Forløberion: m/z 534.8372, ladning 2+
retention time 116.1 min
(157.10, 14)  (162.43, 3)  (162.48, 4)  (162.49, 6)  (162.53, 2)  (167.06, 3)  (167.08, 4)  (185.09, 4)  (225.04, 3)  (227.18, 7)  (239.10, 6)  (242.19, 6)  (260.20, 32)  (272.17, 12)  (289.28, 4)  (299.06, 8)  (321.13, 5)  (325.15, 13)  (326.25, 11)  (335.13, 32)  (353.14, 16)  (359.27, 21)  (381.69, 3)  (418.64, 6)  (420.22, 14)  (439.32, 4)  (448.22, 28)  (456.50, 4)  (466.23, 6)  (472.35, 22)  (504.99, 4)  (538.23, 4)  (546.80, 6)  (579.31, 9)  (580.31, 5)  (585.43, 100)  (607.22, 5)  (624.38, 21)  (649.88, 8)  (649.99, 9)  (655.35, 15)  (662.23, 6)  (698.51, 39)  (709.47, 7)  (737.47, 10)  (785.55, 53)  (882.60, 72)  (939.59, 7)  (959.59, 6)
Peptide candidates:
1. EGPSILLVLK, 65%
2. EGPSLLLVLK, 30%
These differ only by I and L, which have the same mass.
Measured neutral mass: 1067.660 Da
Explained peaks (top candidate): internal PS-CO (157.10), internal PS-H2O (167.08), internal PS (185.09), internal IL (227.18), y2-H2O (242.19), y2 (260.20), internal LLV (326.25), b4-H2O (353.14), y3 (359.27), b5-H2O (466.23), y4 (472.35), b6-H2O (579.31), y5 (585.43), y6 (698.51), y7 (785.55), y8 (882.60)

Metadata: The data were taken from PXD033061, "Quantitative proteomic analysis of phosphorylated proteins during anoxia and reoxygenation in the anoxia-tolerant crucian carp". Sample origin: Carassius carassius. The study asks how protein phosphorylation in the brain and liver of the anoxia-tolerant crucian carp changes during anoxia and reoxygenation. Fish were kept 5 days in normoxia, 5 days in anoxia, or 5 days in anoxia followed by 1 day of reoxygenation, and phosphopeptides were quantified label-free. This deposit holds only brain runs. The sample: material: brain; extract: phosphopeptides (TiO2 enrichment). The peptides come from proteins digested with trypsin. The instrument in this experiment was Q Exactive.